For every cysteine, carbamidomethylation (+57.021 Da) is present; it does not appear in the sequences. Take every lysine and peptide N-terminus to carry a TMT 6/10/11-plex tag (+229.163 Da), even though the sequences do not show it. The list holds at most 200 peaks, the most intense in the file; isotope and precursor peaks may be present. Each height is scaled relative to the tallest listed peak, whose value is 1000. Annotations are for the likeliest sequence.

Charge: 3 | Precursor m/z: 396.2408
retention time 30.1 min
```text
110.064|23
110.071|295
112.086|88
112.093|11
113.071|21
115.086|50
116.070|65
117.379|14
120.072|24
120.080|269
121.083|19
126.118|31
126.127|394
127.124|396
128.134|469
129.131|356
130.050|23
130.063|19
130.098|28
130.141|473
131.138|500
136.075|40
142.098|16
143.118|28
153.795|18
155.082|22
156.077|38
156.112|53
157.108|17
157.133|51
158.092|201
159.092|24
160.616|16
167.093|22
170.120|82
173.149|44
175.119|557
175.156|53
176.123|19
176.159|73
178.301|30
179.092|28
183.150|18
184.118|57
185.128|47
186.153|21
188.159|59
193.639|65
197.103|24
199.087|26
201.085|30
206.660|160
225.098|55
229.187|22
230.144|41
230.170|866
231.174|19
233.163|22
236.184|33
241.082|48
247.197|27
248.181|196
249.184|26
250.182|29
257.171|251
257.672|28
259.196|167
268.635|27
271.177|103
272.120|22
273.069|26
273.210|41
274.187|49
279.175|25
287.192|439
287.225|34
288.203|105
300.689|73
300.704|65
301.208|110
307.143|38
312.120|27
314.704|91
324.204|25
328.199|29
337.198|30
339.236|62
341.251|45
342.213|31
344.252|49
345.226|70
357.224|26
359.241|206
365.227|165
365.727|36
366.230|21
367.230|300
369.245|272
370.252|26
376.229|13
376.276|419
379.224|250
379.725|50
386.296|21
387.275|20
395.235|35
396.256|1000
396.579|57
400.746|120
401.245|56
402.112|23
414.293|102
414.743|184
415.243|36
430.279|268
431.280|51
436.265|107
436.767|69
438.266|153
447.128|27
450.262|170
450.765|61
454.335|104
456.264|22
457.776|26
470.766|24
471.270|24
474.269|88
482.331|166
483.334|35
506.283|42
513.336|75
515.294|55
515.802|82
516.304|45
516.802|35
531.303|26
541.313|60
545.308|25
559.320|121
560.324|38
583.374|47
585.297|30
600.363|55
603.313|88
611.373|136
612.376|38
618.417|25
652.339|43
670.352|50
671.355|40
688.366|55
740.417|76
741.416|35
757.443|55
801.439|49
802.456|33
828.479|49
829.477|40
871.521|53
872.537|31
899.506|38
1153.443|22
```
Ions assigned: 175.119: y1, 288.203: y2, 359.241: y3, 430.279: y4, 559.320: y5, 688.366: y6, 801.439: y7, 193.639: b1^2+, 250.182: b2^2+, 314.704: b3^2+, 757.443: b4, 379.224: b4^2+, 828.479: b5, 414.743: b5^2+, 450.262: b6^2+, 157.108: y1-H2O, 158.092: y1-NH3, 271.177: y2-NH3, 342.213: y3-NH3, 541.313: y5-H2O, 670.352: y6-H2O, 482.331: b2-NH3, 611.373: b3-NH3, 740.417: b4-NH3, 112.086: immonium R-NH3, 230.170: cleaved tag, 126.118: reporter ion, 126.127: reporter ion, 127.124: reporter ion, 128.134: reporter ion, 129.131: reporter ion, 130.141: reporter ion, 131.138: reporter ion, 176.123: y1 isotope, 231.174: cleaved tag isotope, 379.725: b4^2+ isotope, 415.243: b5^2+ isotope, 431.280: y4 isotope, 450.765: b6^2+ isotope, 483.334: b2-NH3 isotope, 560.324: y5 isotope, 612.376: b3-NH3 isotope, 671.355: y6-H2O isotope, 741.416: b4-NH3 isotope, 829.477: b5 isotope
Best hit: RLEEAALR
Assignment confidence: almost certain
Mods: only the fixed ones; Chemical formula: C48[13C]4H92N15[15N]O15; Error: -2.3 ppm; Intensity explained: 46%; Backbone bonds with an ion: 7 of 7; Neutral mass: 1185.701 Da; Order not shown by the fragments: none

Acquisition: Species listed for the study: Homo sapiens and Mus musculus. Proteins were proteolysed with trypsin. Fragmentation was carried out by HCD.